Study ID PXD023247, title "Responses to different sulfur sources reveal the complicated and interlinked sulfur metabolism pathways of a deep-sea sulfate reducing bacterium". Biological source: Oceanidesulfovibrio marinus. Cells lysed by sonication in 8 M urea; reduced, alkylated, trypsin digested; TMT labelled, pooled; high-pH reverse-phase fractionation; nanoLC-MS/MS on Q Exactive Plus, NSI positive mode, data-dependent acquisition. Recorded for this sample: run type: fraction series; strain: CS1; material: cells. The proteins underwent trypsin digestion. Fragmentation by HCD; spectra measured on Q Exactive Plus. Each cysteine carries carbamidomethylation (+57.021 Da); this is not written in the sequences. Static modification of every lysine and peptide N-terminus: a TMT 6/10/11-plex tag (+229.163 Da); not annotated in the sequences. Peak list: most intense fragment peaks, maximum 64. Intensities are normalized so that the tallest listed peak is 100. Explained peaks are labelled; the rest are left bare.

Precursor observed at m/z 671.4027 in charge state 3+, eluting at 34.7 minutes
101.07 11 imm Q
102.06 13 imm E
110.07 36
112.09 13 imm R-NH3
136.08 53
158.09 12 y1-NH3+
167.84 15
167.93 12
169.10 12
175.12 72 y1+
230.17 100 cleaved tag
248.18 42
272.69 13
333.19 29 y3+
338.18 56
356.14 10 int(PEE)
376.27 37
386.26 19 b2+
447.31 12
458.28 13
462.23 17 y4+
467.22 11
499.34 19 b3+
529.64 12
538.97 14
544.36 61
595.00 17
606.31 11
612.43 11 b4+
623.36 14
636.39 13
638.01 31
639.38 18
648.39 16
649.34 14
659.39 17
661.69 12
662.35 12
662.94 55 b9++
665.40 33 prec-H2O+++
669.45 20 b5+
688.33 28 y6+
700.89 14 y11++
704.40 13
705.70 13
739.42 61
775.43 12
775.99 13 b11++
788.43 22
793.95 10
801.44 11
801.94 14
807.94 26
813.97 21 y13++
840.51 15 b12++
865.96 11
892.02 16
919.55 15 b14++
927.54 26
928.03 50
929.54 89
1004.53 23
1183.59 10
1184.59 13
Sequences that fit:
#1 GVILGLQGKPEEASR (firm)
Elemental formula: C83[13C]8H156N22[15N]2O26
Theoretical neutral mass: 2011.1832 Da
Explained intensity: 35%
Cleavages seen: 8 of 14
From protein: MBL fold metallo-hydrolase (E8L03_03655, A0ABX6NCK7)
Location: 252-266